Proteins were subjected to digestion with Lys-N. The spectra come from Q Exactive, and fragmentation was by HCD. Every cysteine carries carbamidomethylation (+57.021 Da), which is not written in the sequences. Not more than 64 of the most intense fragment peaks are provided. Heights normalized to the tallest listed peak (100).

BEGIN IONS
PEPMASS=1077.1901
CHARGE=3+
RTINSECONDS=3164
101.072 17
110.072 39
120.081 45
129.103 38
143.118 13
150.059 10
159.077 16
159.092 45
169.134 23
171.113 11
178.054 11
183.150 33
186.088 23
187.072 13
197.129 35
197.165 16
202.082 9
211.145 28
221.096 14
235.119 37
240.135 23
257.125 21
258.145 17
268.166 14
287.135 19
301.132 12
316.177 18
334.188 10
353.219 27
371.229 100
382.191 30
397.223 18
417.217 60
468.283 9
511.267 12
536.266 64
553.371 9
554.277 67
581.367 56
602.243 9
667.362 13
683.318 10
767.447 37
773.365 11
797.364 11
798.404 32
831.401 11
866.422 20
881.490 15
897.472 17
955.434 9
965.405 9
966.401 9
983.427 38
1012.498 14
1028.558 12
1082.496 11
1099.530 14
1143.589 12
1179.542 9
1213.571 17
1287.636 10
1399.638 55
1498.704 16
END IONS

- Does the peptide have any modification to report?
  None to report.

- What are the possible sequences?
  KELPIWNFDGSSTGQAVGENSDVMIHPVAM
Estimated probability: 90%
Alternatives: none found

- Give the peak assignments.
  m/z 371.229: b3
m/z 554.277: y5
m/z 417.217: y4
m/z 581.367: b5
m/z 1399.638: y13
m/z 120.081: F immonium
m/z 159.092: W immonium
m/z 110.072: H immonium
m/z 767.447: b6
m/z 235.119: internal-HP
m/z 197.129: internal-PV
m/z 183.150: internal-LP-CO
m/z 798.404: y7
m/z 382.191: internal-MIH
m/z 211.145: internal-LP
m/z 353.219: b3-H2O
m/z 186.088: internal-GQ
m/z 240.135: b2-H2O
m/z 169.134: internal-PV-CO
m/z 257.125: internal-GQA
m/z 866.422: b16++
m/z 287.135: internal-TGQ
m/z 397.223: internal-PIW
m/z 101.072: Q immonium
m/z 258.145: b2
m/z 1213.571: y11
m/z 897.472: y8
m/z 159.077: internal-TG
m/z 1498.704: y14
m/z 881.490: b7
m/z 1099.530: y10
m/z 221.096: y2
m/z 1012.498: y9
m/z 268.166: internal-PVA
m/z 187.072: internal-GE
m/z 143.118: internal-AV-CO
m/z 667.362: y6
m/z 511.267: internal-PIWN
m/z 1028.558: b8
m/z 301.132: internal-WN
m/z 1143.589: b9
m/z 171.113: internal-AV
m/z 773.365: internal-PIWNFD
m/z 1287.636: b11
m/z 334.188: y6++
m/z 150.059: y1
m/z 202.082: internal-NS
m/z 553.371: a5
m/z 468.283: b4

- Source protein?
  Glutamine synthetase (A0A1I8GI57), residues 54 to 83; it is shared, with other genes numbering 1.